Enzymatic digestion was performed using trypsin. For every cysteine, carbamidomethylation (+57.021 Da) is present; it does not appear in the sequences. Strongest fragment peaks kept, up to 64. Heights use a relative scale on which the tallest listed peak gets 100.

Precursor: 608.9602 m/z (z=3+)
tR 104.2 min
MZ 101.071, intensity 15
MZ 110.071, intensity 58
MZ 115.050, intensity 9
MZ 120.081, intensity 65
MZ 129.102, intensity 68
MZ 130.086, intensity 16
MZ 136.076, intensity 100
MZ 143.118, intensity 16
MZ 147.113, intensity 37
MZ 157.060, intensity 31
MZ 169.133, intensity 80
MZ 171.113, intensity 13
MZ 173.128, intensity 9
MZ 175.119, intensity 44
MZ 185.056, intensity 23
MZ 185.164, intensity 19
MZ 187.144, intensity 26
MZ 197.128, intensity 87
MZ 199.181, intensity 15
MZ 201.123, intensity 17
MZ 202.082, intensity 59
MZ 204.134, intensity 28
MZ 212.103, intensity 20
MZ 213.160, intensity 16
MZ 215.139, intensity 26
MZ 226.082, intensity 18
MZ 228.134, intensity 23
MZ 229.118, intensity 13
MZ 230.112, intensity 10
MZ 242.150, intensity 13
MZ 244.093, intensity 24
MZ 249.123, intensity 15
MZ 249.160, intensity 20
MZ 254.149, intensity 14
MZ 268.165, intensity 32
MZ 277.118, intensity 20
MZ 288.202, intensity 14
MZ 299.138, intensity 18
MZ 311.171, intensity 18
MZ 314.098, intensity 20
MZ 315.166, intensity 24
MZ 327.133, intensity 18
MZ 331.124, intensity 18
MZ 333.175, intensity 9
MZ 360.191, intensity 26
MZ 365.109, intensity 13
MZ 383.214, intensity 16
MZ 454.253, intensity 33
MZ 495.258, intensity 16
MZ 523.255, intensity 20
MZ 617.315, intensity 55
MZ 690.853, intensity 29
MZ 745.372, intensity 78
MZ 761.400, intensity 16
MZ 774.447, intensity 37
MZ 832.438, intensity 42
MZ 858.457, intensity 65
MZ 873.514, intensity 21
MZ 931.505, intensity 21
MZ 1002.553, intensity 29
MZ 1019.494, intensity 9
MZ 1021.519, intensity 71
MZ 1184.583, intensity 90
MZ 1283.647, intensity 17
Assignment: SNENPVYYIQYAHAR
How sure: 99%
Calculated monoisotopic mass: 1823.8591 Da | Neutral mass: 1823.859 Da
Annotation:
- immonium Q, 101.071
- immonium H, 110.071
- immonium Y, 136.076
- y1, 175.119
- b2-NH3, 185.056
- b2, 202.082
- internal-NPV, 311.171
- b3-NH3, 314.098
- b3, 331.124
- internal-PVY, 360.191
- y3, 383.214
- y4, 454.253
- internal-PVYY, 523.255
- y5, 617.315
- y11²⁺, 690.853
- y6, 745.372
- y7, 858.457
- y8, 1021.519
- y9, 1184.583
- y10, 1283.647